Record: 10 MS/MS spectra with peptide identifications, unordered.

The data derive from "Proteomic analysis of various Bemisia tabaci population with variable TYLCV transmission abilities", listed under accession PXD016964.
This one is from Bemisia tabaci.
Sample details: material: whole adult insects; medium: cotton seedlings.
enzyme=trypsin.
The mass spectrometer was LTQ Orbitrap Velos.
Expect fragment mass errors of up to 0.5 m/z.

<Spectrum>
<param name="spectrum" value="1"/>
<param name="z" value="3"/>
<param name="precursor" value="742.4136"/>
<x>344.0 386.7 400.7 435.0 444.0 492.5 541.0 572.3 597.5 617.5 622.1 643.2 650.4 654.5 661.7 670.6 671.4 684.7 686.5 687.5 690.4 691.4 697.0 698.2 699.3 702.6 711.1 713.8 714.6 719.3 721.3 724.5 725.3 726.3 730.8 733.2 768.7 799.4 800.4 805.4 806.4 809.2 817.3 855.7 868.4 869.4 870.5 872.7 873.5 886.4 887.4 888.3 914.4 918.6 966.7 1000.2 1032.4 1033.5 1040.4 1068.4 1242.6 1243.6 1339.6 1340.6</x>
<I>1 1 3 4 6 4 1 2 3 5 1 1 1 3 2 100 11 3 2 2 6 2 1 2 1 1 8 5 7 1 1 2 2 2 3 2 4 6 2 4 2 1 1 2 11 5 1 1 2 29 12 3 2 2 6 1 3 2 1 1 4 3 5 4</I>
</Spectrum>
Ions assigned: 690.4 [y5]; 805.4 [y6 +D]; 918.6 [y7 +L]; 1032.4 [y8 +N]; 1242.6 [y10 +PL]; 1339.6 [y11 +P]; 670.6 [y11^2]; 713.8 [y12^2 +S]; 686.5 [b6]; 799.4 [b7 +I]; 886.4 [b8 +S]; 492.5 [b9^2 +P]; 597.5 [b11^2 +PL]; 654.5 [b12^2 +N]; 711.1 [b13^2 +L]; 873.5 [b16^2 +DPL]; 966.7 [b17^2 +W]; 868.4 [b8-H2O]; 691.4 [y5 13C]; 800.4 [b7 13C]; 806.4 [y6 13C]; 887.4 [b8 13C]; 1033.5 [y8 13C]; 1243.6 [y10 13C]; 1340.6 [y11 13C]
Candidate: HAHILNISPPLNLDPLWFK (99%)

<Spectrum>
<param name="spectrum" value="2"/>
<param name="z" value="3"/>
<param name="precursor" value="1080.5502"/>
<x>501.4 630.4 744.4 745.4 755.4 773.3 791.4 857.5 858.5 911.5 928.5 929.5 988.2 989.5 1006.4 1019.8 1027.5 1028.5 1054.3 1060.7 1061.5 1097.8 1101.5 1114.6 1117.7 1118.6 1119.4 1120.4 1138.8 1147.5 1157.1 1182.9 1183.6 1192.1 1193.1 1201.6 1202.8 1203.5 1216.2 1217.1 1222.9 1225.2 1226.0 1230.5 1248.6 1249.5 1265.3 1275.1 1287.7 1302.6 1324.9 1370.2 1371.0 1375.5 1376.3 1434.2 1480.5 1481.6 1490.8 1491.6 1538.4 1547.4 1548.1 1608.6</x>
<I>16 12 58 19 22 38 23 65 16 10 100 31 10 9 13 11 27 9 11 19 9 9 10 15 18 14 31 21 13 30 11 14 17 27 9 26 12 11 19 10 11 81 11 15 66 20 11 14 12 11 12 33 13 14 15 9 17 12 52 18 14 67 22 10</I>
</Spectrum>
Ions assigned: 501.4 [y4]; 630.4 [y5 +E]; 744.4 [y6 +N]; 857.5 [y7 +L]; 928.5 [y8 +A]; 1027.5 [y9 +V]; 1114.6 [y10 +S]; 1201.6 [y11 +S]; 1302.6 [y12 +T]; 1117.7 [y20^2]; 1225.2 [y22^2 +SQ]; 1275.1 [y23^2 +V]; 1375.5 [y25^2 +TT]; 791.4 [b8]; 1006.4 [b10 +SQ]; 1119.4 [b11 +I]; 1480.5 [b14 +ETM]; 1608.6 [b15 +Q]; 1192.1 [b23^2]; 1370.2 [b26^2 +LNE]; 1434.2 [b27^2 +Q]; 1490.8 [b28^2 +L]; 1547.4 [b29^2 +L]; 911.5 [y8-NH3]; 1216.2 [y22-H2O^2]; 773.3 [b8-H2O]; 1101.5 [b11-H2O]; 1230.5 [b12-H2O]; 1147.5 [b22-H2O^2]; 1538.4 [b29-H2O^2]; 1248.6 [b12 or b24^2]; 745.4 [y6 13C]; 858.5 [y7 13C]; 929.5 [y8 13C]; 1028.5 [y9 13C]; 1120.4 [b11 13C]; 1202.8 [y11 13C]; 1481.6 [b14 13C]
Candidate: GGDFLTTVSQIETMQSELTSSVALNEQLLK (99%)

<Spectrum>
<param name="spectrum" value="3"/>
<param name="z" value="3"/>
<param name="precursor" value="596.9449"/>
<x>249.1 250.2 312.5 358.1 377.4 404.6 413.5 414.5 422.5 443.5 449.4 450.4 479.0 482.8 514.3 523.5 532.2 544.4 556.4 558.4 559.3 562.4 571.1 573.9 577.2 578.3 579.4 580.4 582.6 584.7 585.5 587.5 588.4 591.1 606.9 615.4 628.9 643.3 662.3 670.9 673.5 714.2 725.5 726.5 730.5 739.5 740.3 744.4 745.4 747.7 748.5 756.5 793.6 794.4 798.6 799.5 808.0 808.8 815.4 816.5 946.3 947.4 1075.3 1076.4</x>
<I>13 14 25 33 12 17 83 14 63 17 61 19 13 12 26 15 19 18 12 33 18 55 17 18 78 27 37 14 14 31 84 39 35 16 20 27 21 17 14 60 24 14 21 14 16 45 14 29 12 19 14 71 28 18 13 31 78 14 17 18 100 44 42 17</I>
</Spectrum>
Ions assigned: 449.4 [y3 +HHR]; 577.2 [y4 +Q]; 714.2 [y5 +H]; 628.9 [y10^2]; 756.5 [y12^2 +VR]; 946.3 [b8]; 1075.3 [b9 +E]; 606.9 [b10^2 +H]; 670.9 [b11^2 +Q]; 739.5 [b12^2 +H]; 808.0 [b13^2 +H]; 358.1 [y8^3 or y5^2]; 591.1 [p-H2O^3]; 450.4 [y3 13C]; 578.3 [y4 13C]; 947.4 [b8 13C]; 1076.4 [b9 13C]
Candidate: NYVRPSNDEHQHHR (99%)

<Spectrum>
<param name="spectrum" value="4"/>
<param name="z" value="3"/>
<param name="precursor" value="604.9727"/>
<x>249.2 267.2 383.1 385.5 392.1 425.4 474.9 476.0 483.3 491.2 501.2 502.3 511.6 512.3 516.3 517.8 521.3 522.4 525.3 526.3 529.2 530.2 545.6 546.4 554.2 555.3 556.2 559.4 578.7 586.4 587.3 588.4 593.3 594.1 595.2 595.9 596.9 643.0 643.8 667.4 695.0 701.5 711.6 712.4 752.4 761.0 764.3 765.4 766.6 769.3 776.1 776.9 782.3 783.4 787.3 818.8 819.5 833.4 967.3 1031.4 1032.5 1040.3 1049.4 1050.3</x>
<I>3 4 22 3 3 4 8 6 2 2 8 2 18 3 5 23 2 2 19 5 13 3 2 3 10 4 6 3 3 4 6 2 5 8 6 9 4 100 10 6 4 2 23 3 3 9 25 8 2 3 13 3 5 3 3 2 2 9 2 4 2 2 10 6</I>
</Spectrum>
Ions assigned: 554.2 [y4]; 667.4 [y5 +L]; 764.3 [y6 +P]; 594.1 [y10^2]; 643.0 [y11^2 +P]; 711.6 [y12^2 +H]; 776.1 [y13^2 +E]; 517.8 [y13^3]; 833.4 [y14^2 +D]; 392.1 [b3 +FDE]; 529.2 [b4 +H]; 782.3 [b6 +PR]; 1049.4 [b9 +PAV]; 525.3 [b9^2]; 383.1 [b10^3 or y6^2]; 530.2 [b4 13C]; 555.3 [y4 13C]; 765.4 [y6 13C]; 783.4 [b6 13C]; 1050.3 [b9 13C]
Candidate: FDEHPRPAVPLESYR (99%)

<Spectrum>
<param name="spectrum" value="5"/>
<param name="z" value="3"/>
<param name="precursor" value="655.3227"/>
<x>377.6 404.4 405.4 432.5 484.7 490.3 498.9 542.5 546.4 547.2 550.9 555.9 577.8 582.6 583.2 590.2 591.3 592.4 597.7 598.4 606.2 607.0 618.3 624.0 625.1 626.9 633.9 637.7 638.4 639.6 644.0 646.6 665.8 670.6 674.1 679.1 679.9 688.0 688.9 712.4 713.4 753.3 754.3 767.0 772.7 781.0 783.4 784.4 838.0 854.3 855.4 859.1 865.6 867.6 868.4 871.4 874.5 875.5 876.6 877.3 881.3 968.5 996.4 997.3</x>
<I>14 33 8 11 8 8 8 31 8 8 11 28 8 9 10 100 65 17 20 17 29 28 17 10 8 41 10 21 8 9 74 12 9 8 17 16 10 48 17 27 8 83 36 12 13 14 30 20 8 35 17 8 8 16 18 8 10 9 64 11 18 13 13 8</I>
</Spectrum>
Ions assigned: 590.2 [y4]; 753.3 [y5 +Y]; 881.3 [y6 +Q]; 996.4 [y7 +D]; 498.9 [y7^2]; 555.9 [y8^2 +N]; 626.9 [y10^2 +AA]; 876.6 [y14^2]; 712.4 [b6]; 783.4 [b7 +A]; 854.3 [b8 +A]; 968.5 [b9 +N]; 484.7 [b9^2]; 542.5 [b10^2 +D]; 606.2 [b11^2 +Q]; 688.0 [b12^2 +Y]; 781.0 [b13^2 +W]; 838.0 [b14^2 +N]; 713.4 [b6 13C]; 754.3 [y5 13C]; 855.4 [b8 13C]; 997.3 [y7 13C]
Candidate: LVEKELAANDQYWNDR (99%)

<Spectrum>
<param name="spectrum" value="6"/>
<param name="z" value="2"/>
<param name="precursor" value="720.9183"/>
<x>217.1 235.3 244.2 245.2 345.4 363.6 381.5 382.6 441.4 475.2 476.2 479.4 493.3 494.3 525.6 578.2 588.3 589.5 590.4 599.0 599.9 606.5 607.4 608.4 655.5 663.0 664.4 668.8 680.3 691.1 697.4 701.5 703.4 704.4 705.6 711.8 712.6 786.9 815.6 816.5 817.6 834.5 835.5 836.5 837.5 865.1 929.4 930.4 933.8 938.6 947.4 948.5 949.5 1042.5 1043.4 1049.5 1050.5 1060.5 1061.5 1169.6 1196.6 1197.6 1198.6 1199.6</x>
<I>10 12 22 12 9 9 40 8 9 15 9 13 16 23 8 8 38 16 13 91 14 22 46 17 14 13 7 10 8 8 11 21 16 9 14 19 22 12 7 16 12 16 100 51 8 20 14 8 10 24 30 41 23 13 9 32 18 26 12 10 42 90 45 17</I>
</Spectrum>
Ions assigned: 244.2 [y2 +PK]; 494.3 [y4 +LH]; 607.4 [y5 +L]; 835.5 [y7 +LD]; 948.5 [y8 +L]; 1049.5 [y9 +T]; 525.6 [y9^2]; 1196.6 [y10 +F]; 599.0 [y10^2]; 655.5 [y11^2 +I]; 493.3 [b4]; 606.5 [b5 +L]; 834.5 [b7 +LD]; 947.4 [b8 +L]; 1060.5 [b9 +L]; 1197.6 [b10 +H]; 475.2 [b4-H2O]; 588.3 [b5-H2O]; 701.5 [b6-H2O]; 816.5 [b7-H2O]; 929.4 [b8-H2O]; 1042.5 [b9-H2O]; 217.1 [a2]; 578.2 [a5]; 711.8 [p-H2O^2]; 589.5 [b5-H2O 13C]; 608.4 [y5 13C]; 836.5 [y7 13C]; 930.4 [b8-H2O 13C]; 949.5 [y8 13C]; 1043.4 [b9-H2O 13C]; 1050.5 [y9 13C]; 1061.5 [b9 13C]; 1198.6 [b10 13C]
Candidate: MIFTLLDLLHPK (99%)

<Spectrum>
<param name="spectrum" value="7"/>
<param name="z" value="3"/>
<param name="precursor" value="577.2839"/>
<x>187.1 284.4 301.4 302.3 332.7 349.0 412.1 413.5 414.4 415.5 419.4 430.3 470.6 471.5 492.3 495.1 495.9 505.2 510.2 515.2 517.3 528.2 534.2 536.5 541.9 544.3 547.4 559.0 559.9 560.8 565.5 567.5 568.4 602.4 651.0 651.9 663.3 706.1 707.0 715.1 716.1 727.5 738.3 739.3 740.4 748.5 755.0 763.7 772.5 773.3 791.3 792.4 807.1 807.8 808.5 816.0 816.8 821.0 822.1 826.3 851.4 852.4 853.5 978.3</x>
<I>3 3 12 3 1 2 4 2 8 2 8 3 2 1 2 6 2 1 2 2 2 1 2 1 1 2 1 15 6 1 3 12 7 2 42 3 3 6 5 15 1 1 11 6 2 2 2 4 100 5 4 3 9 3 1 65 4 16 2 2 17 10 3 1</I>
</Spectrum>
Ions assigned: 663.3 [y5]; 791.3 [y6 +Q]; 651.0 [y11^2]; 715.1 [y12^2 +Q]; 772.5 [y13^2 +D]; 816.0 [y14^2 +S]; 187.1 [b2 +VS]; 430.3 [b4 +DQ]; 826.3 [b8]; 807.1 [y14-H2O^2]; 412.1 [b4-H2O]; 738.3 [b7-NH3]; 739.3 [b7-NH3 13C]
Candidate: VSDQPVEAIQSYHEK (99%)

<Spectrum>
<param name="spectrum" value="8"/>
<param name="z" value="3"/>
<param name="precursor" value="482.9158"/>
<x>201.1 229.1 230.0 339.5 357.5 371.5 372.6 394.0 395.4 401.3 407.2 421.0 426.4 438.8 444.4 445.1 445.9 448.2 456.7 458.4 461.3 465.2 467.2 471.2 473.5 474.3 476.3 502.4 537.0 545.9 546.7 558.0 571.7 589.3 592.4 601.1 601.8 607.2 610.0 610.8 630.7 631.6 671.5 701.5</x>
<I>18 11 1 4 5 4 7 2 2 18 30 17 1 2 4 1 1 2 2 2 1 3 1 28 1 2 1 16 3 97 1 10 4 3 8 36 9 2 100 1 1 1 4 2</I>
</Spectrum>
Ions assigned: 421.0 [y7^2]; 502.4 [y8^2 +Y]; 545.9 [y9^2 +S]; 610.0 [y10^2 +Q]; 407.2 [y10^3]; 229.1 [b2 +DL]; 444.4 [b4 +QS]; 537.0 [y9-H2O^2]; 601.1 [y10-H2O^2]; 589.3 [b5-H2O]; 201.1 [a2]
Candidate: DLQSYVNTHITR (90%)

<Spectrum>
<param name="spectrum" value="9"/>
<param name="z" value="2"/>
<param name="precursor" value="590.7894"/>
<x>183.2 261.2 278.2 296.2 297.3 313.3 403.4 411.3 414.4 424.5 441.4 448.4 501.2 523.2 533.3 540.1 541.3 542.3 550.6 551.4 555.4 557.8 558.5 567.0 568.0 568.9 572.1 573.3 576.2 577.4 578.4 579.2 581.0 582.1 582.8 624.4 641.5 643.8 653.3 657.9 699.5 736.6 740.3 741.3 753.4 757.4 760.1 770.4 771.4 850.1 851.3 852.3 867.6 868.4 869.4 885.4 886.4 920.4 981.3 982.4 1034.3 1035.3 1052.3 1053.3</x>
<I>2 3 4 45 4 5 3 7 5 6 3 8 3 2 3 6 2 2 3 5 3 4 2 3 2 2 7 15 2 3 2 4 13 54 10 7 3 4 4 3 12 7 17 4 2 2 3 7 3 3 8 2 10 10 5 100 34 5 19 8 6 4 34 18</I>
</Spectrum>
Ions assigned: 296.2 [y2 +C[+45.9877]K]; 540.1 [y4 +ED]; 653.3 [y5 +L]; 740.3 [y6 +S]; 981.3 [y8 +LQ]; 1052.3 [y9 +A]; 313.3 [b3 +KAL]; 441.4 [b4 +Q]; 641.5 [b6 +SL]; 770.4 [b7 +E]; 885.4 [b8 +D]; 851.3 [y7-NH3]; 183.2 [b2-NH3]; 624.4 [b6-NH3]; 753.4 [b7-NH3]; 867.6 [b8-H2O]; 868.4 [y7 or b8-NH3]; 582.1 [p-H2O^2]; 741.3 [y6 13C]; 771.4 [b7 13C]; 852.3 [y7-NH3 13C]; 886.4 [b8 13C]; 982.4 [y8 13C]; 1053.3 [y9 13C]
Candidate: KALQSLEDC[+45.9877]K (99%)

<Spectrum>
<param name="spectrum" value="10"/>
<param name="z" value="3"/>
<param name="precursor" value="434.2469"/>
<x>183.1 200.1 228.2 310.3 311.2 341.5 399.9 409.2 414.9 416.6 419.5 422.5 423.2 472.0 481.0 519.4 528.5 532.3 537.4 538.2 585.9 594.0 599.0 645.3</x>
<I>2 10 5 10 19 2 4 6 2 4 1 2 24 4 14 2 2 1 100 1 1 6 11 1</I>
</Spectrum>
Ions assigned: 645.3 [y5]; 416.6 [y7^2 +SV]; 481.0 [y8^2 +E]; 537.4 [y9^2 +L]; 594.0 [y10^2 +L]; 228.2 [b2 +NL]; 472.0 [y8-H2O^2]; 528.5 [y9-H2O^2]; 200.1 [a2]
Candidate: NLLESVLTHFK (99%)